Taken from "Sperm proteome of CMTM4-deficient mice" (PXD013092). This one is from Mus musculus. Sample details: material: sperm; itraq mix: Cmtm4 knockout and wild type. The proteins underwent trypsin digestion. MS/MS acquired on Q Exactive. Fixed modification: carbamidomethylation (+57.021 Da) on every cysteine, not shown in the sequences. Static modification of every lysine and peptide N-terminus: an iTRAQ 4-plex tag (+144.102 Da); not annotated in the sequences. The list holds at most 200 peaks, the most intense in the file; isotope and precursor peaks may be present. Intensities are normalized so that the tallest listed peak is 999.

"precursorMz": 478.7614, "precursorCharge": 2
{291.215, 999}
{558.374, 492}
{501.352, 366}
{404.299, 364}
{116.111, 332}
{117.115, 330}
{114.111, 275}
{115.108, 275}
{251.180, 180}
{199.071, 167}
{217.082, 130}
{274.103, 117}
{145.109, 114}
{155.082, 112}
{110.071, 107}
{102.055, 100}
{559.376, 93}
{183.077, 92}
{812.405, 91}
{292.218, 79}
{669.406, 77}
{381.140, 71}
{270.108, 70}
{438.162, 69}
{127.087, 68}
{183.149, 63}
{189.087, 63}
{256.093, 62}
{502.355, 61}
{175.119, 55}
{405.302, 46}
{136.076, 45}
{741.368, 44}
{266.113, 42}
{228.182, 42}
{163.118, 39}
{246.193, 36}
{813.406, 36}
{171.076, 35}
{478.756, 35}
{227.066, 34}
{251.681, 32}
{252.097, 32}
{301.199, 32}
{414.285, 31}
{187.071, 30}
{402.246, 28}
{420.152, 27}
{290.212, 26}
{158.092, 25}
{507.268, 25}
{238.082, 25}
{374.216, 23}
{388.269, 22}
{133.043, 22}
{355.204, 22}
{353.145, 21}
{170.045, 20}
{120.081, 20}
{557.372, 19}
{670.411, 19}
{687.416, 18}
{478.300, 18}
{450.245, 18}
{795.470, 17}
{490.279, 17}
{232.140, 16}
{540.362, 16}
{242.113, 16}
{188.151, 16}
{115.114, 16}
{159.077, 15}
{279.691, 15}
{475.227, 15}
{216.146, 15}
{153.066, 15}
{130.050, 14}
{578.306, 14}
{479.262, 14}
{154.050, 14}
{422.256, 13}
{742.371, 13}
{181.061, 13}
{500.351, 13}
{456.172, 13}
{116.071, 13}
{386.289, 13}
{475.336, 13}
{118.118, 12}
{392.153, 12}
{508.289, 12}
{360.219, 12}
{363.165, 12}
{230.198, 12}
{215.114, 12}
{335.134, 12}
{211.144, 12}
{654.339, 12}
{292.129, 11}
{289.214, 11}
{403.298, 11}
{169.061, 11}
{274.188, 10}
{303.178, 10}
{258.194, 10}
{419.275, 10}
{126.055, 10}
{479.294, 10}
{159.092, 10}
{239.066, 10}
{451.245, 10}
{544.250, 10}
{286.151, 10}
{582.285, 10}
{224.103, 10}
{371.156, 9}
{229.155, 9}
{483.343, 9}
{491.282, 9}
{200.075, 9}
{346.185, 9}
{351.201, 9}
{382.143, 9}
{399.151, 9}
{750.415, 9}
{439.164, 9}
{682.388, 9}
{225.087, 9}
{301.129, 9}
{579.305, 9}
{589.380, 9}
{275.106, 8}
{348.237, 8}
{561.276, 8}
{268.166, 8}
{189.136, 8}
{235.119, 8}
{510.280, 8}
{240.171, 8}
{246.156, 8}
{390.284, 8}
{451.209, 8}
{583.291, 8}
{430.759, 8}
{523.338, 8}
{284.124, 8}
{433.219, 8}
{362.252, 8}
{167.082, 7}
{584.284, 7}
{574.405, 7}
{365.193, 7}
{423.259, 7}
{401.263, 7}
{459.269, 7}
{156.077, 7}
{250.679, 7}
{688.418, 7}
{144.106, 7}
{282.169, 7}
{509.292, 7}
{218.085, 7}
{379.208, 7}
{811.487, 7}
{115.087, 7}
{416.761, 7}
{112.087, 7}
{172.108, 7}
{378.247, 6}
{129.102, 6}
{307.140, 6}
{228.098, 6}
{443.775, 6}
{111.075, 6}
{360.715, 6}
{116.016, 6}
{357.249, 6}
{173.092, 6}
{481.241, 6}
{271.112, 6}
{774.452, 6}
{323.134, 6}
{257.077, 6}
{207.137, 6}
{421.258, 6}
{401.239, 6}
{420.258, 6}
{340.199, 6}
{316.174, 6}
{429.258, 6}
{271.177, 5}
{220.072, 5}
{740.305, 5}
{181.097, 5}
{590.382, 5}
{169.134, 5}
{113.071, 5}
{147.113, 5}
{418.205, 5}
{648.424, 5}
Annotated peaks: y1 +R (175.119) | y2 +G (232.140) | y3 +A (303.178) | y4 +F (450.245) | y5 +Q (578.306) | y6 +Y (741.368) | b1 +A (216.146) | b2 +Y (379.208) | b3 +Q (507.268) | b4 +F (654.339) | y1-NH3 (158.092) | y2-NH3 (215.114) | y3-NH3 (286.151) | y4-NH3 (433.219) | y5-NH3 (561.276) | a1 (188.151) | p++ (478.756) | immonium R-NH3 (112.087) | immonium F (120.081) | immonium Y (136.076) | tag ion (145.109) | tag reporter (114.111) | tag reporter (115.108) | tag reporter (115.114) | tag reporter (116.111) | tag reporter (117.115) | tag reporter isotope (118.118) | y4 isotope (451.245) | p++ isotope (479.262) | y5 isotope (579.305) | y6 isotope (742.371)
Interpretation: AYQFAGR [high]
Elemental formula: C41[13C]3H65N12[15N]O11
Mass error: +8.9 ppm
Share of listed intensity explained: 23%
Backbone bonds with an ion: 6 of 6
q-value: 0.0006
Organism: Mus musculus
Precursor neutral mass: 955.508 Da
Order not fixed by the main ion series: none